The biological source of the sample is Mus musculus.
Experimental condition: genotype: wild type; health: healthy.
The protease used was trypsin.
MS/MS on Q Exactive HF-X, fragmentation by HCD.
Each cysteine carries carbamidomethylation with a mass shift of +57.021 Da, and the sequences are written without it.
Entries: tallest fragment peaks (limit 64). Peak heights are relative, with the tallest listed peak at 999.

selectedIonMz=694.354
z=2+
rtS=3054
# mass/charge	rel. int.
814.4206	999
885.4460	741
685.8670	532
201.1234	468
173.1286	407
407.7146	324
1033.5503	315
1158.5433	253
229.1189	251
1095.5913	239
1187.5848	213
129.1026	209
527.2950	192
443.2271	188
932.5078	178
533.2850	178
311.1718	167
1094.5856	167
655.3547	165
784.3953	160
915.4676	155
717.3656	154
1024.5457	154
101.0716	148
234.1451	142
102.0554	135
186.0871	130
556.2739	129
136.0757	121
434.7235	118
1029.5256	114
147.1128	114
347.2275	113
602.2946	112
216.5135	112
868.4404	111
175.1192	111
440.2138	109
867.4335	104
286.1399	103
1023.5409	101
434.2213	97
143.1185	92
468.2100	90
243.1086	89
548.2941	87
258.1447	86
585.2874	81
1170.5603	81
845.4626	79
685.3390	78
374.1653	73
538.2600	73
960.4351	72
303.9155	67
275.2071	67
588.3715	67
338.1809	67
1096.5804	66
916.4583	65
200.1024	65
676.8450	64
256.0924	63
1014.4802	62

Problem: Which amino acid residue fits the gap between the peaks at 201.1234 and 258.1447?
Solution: The distance between the peaks is 57.0213, which fits the residue mass of glycine (G), 57.0215.

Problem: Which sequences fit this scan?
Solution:
1. TVGTNTPPSPGFGR (99%)

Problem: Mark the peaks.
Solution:
  814.4206 y_8
  201.1234 b_2
  173.1286 a_2
  407.7146 y_8²⁺
  1187.5848 y_12
  533.2850 y_5
  915.4676 y_9
  717.3656 y_7
  556.2739 b_6-H2O
  175.1192 y_1
  258.1447 b_3
  585.2874 y_12-H2O²⁺
  1170.5603 y_12-NH3
  374.1653 int(GTNT)
Likely interfering peptide: VEGSEPSVTYYR (2+), giving b_2 229.1189, b_3 286.1399, y_2 338.1809, y_4 602.2946, y_7 885.4460, y_10 1158.5433